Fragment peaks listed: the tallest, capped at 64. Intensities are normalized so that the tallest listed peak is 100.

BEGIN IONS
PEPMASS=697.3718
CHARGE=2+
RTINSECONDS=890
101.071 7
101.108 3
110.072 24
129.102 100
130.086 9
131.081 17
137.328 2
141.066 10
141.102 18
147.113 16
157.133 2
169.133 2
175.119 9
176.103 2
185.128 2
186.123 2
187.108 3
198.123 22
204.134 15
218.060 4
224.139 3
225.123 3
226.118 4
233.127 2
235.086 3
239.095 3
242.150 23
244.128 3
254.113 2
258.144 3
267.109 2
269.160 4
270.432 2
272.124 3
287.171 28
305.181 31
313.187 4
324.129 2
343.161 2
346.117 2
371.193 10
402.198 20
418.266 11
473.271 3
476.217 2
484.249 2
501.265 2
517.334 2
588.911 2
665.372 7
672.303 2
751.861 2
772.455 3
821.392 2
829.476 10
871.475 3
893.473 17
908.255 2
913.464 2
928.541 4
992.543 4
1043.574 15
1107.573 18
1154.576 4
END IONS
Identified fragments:
ion	m/z
y1 +K	147.113
y2 +G	204.134
y3 +T	305.181
y4 +I	418.266
y5 +V	517.334
y9	893.473
y10 +V	992.543
y11 +D	1107.573
b2 +[+57.0215]-TK	287.171
b3 +D	402.198
b4 +V	501.265
y1-H2O	129.102
y1-NH3	130.086
y2-H2O	186.123
y2-NH3	187.108
y8-CH4SO	772.455
y9-CH4SO	829.476
y10-CH4SO	928.541
y11-CH4SO	1043.574
b2-H2O	269.160
a1	131.081
a4	473.271
parent-CH4SO++	665.372
internal DVG	272.124
internal DVGA	343.161
immonium K	101.108
Hits:
* [+57.0215]-TKDVGATM[+15.9949]VITGK [moderate, 70%]

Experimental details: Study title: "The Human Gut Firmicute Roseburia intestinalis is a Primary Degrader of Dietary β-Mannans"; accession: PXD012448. This one is from Roseburia intestinalis L1-82. Recorded for this sample: strain: L1-82; genome: PRJNA30005; medium: YCFA with 0.5% acetylated galactoglucomannan; time: mid-exponential phase. Protease used: trypsin. Precursors were fragmented using HCD; instrument: Q Exactive.